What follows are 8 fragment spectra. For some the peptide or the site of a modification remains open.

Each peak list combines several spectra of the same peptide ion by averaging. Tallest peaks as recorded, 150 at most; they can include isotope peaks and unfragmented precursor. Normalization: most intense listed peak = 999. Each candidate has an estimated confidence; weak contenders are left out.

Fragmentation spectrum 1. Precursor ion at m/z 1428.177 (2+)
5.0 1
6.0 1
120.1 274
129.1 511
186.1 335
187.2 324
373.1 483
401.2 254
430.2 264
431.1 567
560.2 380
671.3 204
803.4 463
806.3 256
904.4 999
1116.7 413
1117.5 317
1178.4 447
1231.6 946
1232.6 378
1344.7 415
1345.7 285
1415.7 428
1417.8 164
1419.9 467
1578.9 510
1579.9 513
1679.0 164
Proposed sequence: VDDAEFEENEVYAIDIVTSTGEGKPK
Estimated confidence: fairly high
Molecular formula: C124H191N29O48; Bonds covered: 10 of 25
Assigned peaks:
120.1: immonium F
129.1: y1-H2O
373.1: a4
401.2: b4
803.4: y8
806.3: b7
904.4: y9
1116.7: y11
1117.5: y11 13C
1178.4: b10
1231.6: y12
1232.6: y12 13C
1344.7: y13
1345.7: y13 13C
1415.7: y14
1578.9: y15
1579.9: y15 13C

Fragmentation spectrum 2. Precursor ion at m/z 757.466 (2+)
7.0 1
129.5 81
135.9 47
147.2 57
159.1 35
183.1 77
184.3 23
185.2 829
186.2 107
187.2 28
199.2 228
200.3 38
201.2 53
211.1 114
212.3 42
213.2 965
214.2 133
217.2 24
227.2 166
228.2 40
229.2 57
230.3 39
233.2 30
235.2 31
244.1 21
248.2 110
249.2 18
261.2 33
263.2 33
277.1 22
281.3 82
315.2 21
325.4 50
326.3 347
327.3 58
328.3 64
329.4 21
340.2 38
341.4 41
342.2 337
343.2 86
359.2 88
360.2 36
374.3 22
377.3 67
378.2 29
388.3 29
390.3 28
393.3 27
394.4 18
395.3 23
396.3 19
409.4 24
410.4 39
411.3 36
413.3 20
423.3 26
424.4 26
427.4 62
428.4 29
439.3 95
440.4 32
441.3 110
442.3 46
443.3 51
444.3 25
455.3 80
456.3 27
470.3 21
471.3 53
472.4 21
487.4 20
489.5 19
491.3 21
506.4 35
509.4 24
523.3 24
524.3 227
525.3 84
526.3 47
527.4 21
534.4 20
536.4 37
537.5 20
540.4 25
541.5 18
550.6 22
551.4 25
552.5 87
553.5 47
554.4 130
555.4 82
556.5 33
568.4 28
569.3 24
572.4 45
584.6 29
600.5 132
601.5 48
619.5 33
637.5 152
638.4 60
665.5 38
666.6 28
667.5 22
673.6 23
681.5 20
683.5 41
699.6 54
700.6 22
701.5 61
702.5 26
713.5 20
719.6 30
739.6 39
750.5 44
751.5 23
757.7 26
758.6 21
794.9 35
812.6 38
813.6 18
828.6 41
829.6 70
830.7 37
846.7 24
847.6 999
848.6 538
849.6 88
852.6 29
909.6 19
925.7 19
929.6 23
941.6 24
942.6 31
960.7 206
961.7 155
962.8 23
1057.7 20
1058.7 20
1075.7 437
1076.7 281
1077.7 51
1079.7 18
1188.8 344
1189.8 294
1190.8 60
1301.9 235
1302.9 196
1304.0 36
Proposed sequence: VIILDIPLLFETK
Estimated confidence: high
Molecular formula: C74H124N14O19; Bonds covered: 11 of 12
Assigned peaks:
147.2: y1
185.2: a2
213.2: b2
248.2: y2
326.3: b3
359.2: y3-H2O
377.3: y3
439.3: b4
440.4: b4 13C
524.3: y4
525.3: y4 13C
536.4: b5-H2O
554.4: b5
619.5: y5-H2O
637.5: y5
638.4: y5 13C
667.5: b6
750.5: y6
751.5: y6 13C
829.6: y7-H2O
830.7: y7-H2O 13C
847.6: y7
848.6: y7 13C
942.6: y8-H2O
960.7: y8
961.7: y8 13C
1057.7: y9-H2O
1075.7: y9
1076.7: y9 13C
1188.8: y10
1189.8: y10 13C
1301.9: y11
1302.9: y11 13C

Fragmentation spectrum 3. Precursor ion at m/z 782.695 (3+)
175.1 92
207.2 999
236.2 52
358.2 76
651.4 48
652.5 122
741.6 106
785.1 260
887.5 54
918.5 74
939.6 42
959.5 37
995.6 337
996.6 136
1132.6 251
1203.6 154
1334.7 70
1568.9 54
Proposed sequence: SFIEDSVSFMAHGGGGDTYAAVK
Estimated confidence: fairly high
Molecular formula: C103H152N26O35S; Bonds covered: 7 of 22
Assigned peaks:
207.2: a2
651.4: a6
652.5: y6
741.6: y15²⁺
785.1: y16²⁺
995.6: y11
996.6: y11 13C
1132.6: y12
1203.6: y13
1334.7: y14
1568.9: y16

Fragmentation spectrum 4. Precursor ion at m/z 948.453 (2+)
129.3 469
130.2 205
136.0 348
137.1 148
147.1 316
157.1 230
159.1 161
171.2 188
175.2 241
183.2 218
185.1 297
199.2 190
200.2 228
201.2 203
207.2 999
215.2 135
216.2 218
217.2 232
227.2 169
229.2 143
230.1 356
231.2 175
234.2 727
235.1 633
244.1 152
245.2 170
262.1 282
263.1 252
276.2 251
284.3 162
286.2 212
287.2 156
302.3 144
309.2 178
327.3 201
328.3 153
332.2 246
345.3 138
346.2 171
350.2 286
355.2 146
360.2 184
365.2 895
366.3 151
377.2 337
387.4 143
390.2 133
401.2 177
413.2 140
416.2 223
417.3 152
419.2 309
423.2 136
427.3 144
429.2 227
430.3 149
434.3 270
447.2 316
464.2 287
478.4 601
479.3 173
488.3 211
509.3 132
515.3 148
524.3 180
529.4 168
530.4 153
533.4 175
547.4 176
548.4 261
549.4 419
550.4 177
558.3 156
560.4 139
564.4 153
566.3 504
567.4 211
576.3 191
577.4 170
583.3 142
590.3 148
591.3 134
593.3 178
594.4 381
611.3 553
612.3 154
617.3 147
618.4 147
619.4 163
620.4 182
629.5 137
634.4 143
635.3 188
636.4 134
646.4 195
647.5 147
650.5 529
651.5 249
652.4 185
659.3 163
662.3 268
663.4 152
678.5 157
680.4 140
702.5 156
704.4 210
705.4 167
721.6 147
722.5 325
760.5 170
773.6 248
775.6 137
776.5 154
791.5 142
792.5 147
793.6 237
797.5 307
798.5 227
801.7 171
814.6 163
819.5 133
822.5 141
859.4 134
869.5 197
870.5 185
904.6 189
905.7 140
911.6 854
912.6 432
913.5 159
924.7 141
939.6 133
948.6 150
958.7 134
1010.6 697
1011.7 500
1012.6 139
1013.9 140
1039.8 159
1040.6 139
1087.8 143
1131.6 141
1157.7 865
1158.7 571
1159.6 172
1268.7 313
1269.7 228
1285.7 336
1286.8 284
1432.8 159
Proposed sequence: SFDNFQFVNFTAIMSK
Estimated confidence: high
Molecular formula: C88H126N20O25S; Bonds covered: 13 of 15
Assigned peaks:
147.1: y1
207.2: a2
216.2: y2-H2O
217.2: b2-H2O or y2-NH3
234.2: y2
332.2: b3-H2O
350.2: b3
365.2: y3
366.3: y3 13C
447.2: b4-NH3
464.2: b4
478.4: y4
479.3: y4 13C
549.4: y5
550.4: y5 13C
583.3: a5
593.3: b5-H2O
611.3: b5
612.3: b5 13C
650.5: y6
651.5: y6 13C
797.5: y7
869.5: b7-NH3
911.6: y8
912.6: y8 13C
939.6: p-H2O²⁺
1010.6: y9
1011.7: y9 13C
1157.7: y10
1158.7: y10 13C
1285.7: y11
1286.8: y11 13C
1432.8: y12

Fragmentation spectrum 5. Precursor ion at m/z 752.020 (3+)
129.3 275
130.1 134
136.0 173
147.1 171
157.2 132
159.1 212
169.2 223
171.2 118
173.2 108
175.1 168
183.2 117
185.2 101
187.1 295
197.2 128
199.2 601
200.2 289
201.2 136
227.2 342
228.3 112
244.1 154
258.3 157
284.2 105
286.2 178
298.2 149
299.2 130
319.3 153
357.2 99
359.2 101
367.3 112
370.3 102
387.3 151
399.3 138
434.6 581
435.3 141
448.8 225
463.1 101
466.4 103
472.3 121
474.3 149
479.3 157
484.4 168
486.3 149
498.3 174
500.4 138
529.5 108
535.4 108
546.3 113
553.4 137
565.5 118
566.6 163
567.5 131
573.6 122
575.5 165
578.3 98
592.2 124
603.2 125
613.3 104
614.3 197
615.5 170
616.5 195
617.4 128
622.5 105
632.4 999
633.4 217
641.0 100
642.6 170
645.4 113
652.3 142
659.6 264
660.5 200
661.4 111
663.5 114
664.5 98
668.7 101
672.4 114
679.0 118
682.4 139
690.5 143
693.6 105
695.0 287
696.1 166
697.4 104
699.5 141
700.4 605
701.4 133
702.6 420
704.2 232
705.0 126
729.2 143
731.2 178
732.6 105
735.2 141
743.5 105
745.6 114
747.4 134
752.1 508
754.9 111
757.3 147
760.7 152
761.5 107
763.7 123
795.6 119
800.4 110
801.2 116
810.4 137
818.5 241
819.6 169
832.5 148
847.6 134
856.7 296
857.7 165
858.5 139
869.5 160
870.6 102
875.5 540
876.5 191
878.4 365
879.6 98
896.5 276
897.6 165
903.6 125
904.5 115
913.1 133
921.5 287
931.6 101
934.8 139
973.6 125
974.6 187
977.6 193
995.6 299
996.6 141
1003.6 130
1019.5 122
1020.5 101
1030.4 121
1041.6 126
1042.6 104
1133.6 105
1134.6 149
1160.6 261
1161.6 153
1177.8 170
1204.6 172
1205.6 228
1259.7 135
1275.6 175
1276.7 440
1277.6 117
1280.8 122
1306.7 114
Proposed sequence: SVGHGDM[+15.9949]PVVVGEVGWPTDGDK
Estimated confidence: high
Molecular formula: C97H148N26O34S; Bonds covered: 12 of 21
Assigned peaks:
147.1: y1
169.2: b2-H2O
187.1: b2
319.3: y3
553.4: b6
614.3: y6-H2O
632.4: y6
633.4: y6 13C
641.0: b13²⁺
700.4: b7
701.4: b7 13C
818.5: y7
875.5: y8
876.5: y8 13C
878.4: b9-H2O
896.5: b9
897.6: b9 13C
974.6: y9
995.6: b10
996.6: b10 13C
1160.6: y11
1161.6: y11 13C
1259.7: y12
1280.8: b13

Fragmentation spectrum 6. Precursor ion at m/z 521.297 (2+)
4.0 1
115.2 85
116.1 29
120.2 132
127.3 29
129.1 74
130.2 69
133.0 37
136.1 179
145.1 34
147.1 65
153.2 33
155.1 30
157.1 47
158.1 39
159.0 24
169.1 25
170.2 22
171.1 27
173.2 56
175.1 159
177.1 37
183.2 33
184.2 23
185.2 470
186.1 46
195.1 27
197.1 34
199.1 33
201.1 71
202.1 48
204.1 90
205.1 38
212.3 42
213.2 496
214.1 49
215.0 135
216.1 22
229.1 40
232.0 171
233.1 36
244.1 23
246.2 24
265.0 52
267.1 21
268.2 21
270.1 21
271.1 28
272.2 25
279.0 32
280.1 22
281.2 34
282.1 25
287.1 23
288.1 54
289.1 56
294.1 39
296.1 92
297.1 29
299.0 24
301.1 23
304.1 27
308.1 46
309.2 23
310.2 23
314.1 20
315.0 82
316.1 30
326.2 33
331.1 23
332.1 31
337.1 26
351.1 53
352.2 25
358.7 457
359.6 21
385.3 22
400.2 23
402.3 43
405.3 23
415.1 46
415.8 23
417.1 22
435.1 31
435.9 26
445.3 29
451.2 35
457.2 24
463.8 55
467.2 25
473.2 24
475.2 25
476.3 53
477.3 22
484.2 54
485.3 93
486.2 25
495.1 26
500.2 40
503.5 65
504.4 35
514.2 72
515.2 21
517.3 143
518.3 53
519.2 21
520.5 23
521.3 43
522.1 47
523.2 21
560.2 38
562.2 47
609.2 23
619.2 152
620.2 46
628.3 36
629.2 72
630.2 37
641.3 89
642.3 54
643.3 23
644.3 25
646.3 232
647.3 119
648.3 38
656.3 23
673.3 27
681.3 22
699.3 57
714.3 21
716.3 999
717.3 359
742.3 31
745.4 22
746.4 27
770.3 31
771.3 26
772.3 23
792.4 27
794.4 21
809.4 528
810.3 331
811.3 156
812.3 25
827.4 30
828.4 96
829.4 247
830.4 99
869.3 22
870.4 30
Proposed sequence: VIIPGC[+57.0215]IGGR
Estimated confidence: high
Molecular formula: C45H80N14O12S; Bonds covered: 8 of 9; Protein match: Nitrate reductase [NADH] 1 (NNR1, P17571)
Assigned peaks:
175.1: y1
185.2: a2
195.1: b2-H2O
213.2: b2
215.0: y2-NH3
232.0: y2
289.1: y3
308.1: b3-H2O
326.2: b3
358.7: y7²⁺
402.3: y4
562.2: y5
619.2: y6
620.2: y6 13C
716.3: y7
717.3: y7 13C
792.4: b8-H2O
829.4: y8
830.4: y8 13C

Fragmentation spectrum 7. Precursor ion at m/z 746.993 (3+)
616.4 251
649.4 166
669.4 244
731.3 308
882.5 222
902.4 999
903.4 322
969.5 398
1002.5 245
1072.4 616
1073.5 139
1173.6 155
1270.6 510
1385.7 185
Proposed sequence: SPPDAEASVDPTAVGDDEHDSK
Estimated confidence: low
Assigned peaks:
669.4: b14²⁺
902.4: y8
903.4: y8 13C
969.5: b10
1072.4: y10
1073.5: y10 13C
1173.6: y11
1270.6: y12
1385.7: y13

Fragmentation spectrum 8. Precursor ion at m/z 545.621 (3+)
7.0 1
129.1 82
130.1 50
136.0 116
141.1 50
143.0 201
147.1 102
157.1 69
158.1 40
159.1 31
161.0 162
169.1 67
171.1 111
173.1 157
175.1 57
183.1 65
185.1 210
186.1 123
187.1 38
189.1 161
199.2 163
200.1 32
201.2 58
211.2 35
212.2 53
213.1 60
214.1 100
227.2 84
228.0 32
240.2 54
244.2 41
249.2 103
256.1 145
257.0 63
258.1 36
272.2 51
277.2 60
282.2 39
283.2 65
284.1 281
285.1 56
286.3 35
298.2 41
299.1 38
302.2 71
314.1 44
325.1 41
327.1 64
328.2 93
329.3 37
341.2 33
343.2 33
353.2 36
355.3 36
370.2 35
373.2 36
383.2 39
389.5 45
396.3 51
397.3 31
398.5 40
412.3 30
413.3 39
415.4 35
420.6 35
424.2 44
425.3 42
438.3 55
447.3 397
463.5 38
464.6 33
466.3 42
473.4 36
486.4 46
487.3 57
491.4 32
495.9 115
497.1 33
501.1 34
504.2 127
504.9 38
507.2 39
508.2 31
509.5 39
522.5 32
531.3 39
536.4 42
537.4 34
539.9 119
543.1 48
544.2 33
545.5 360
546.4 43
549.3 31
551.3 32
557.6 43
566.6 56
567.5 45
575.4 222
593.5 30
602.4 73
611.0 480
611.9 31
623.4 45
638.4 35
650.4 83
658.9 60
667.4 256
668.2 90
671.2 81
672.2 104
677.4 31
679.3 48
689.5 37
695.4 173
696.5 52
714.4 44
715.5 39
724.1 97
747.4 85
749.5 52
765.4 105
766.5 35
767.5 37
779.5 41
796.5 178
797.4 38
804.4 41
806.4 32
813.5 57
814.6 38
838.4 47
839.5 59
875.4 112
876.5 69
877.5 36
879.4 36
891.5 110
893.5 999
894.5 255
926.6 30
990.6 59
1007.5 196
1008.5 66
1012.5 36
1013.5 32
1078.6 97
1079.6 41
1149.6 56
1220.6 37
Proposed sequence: TSILAAANPTGGRYDK
Estimated confidence: high
Molecular formula: C70H115N21O24; Bonds covered: 12 of 15
Assigned peaks:
129.1: y1-H2O
136.0: immonium Y
147.1: y1
171.1: b2-H2O
189.1: b2
284.1: b3-H2O
302.2: b3
415.4: b4
447.3: y8²⁺
486.4: b5
504.2: y9²⁺
575.4: y11²⁺
611.0: y12²⁺
638.4: y5
667.4: y13²⁺
677.4: y6-H2O
695.4: y6
696.5: y6 13C
724.1: y14²⁺
767.5: y15²⁺
796.5: y7
797.4: y7 13C
839.5: b9
875.4: y8-H2O
876.5: y8-H2O 13C
893.5: y8
894.5: y8 13C
1007.5: y9
1008.5: y9 13C
1078.6: y10
1079.6: y10 13C
1149.6: y11
1220.6: y12

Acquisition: The sample comes from Zea mays. The spectra were recorded with HCD fragmentation. Low-resolution MS/MS; allow 0.5 m/z on fragment masses.